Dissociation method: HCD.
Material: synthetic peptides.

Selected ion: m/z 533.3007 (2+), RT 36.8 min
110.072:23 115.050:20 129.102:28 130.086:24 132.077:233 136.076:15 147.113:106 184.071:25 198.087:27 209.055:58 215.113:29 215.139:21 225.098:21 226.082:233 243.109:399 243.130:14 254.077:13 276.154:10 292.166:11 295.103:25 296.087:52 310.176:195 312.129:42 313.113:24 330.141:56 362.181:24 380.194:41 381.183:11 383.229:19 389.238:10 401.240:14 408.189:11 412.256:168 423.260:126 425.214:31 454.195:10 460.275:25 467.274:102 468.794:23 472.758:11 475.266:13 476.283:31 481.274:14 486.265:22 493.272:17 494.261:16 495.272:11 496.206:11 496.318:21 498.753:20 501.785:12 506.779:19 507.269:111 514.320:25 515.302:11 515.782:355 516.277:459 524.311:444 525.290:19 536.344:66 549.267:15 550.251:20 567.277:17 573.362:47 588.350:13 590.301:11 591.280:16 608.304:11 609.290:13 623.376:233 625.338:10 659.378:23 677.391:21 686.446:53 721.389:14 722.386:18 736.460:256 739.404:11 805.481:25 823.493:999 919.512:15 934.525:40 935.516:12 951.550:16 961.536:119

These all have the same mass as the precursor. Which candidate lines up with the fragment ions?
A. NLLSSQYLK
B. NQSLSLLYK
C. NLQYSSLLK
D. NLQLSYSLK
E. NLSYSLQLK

The peptide is NQSLSLLYK (B).

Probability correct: 99%
Peak identities:
- y7, 823.493
- b2, 243.109
- y6, 736.460
- y5, 623.376
- b2-NH3, 226.082
- y2, 310.176
- y3, 423.260
- y1, 147.113
- y8-H2O++, 467.274
- y4, 536.344
- b3, 330.141
- b3-H2O, 312.129
- y8-NH3, 934.525
- b4-H2O, 425.214
- y8++, 476.283
- a2, 215.113
- y1-H2O, 129.102
- y7-H2O, 805.481
- y1-NH3, 130.086
- b3-NH3, 313.113
- b2-H2O, 225.098
- y8, 951.550
- imm(Y), 136.076
- internal SLSL, 401.240
- y2-H2O, 292.166
- b7-NH3, 739.404